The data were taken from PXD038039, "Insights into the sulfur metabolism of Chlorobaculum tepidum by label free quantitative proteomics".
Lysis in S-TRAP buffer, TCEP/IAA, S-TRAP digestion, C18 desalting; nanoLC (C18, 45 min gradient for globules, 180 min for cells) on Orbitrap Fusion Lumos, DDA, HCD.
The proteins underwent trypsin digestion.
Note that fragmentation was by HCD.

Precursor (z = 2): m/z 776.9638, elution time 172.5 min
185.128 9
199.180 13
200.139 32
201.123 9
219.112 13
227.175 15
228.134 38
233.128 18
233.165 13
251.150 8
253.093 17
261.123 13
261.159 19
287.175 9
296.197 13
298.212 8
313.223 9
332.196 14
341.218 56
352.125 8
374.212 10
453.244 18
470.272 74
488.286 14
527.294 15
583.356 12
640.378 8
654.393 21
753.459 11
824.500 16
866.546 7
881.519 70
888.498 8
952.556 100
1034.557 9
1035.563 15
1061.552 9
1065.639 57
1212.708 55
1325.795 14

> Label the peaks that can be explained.
y4 470.272
y5 +L 583.356
y6 +A 654.393
y8 +GI 824.500
y9 +G 881.519
y10 +A 952.556
y11 +I 1065.639
y12 +F 1212.708
y13 +L 1325.795
b2 +NL 228.134
b3 +L 341.218
b4 +F 488.286
y4-NH3 453.244
a2 200.139
a3 313.223
int(IA) 185.128
int(LL-CO) 199.180
int(LL) 227.175
int(LF-CO) 233.165
int(LF) 261.159
int(IAL) 298.212
int(FIA) 332.196

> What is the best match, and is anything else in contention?
NLLFIAGGIALPPTR
Match probability: 99%